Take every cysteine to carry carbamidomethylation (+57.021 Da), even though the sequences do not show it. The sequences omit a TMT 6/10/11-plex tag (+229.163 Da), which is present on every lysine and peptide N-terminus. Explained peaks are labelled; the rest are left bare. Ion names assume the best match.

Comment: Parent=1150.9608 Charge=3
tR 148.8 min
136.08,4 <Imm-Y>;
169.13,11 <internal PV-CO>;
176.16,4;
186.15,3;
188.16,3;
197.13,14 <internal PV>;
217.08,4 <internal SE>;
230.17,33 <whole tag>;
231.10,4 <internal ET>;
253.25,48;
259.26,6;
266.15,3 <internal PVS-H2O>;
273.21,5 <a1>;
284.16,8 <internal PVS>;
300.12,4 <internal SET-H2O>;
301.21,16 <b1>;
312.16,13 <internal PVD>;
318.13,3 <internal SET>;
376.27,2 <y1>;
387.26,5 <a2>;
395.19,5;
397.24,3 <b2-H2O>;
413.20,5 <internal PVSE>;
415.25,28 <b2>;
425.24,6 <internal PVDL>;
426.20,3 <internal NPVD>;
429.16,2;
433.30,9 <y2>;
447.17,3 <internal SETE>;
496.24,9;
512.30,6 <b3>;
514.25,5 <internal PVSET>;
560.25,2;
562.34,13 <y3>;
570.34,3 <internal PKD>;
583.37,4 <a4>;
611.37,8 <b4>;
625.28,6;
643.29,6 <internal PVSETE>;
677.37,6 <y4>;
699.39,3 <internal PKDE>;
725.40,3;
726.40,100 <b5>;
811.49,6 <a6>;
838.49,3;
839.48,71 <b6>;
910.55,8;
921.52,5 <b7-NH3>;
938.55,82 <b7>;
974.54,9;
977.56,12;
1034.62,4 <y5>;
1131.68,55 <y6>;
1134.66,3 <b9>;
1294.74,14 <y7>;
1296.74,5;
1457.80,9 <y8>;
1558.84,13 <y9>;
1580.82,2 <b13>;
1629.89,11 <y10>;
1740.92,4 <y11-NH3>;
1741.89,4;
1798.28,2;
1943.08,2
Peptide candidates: {"ANPVDLVPVSETEIQATYYPKDEGK": "99%"}
Modified residues: only the fixed ones
Chemical formula: C147[13C]12H251N32[15N]3O49
Precursor mass error: +1.9 ppm
Explained intensity: 82%
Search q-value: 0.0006
Organism: Mytilus galloprovincialis
Residues the ladder does not order: P8-V9, S10-E13, I14-Q15

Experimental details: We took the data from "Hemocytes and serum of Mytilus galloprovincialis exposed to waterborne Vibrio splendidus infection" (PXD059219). The biological source of the sample is Mytilus galloprovincialis. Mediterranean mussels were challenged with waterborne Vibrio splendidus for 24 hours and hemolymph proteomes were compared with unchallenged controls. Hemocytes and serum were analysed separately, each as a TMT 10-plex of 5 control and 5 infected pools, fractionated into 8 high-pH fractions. The sample: run type: fraction series; material: hemocytes; tmt mix: 5 control and 5 Vibrio splendidus infected pools; fraction: high pH fraction 5. Cleavage enzyme: trypsin. The mass spectrometer used for acquisition was LTQ Orbitrap Elite.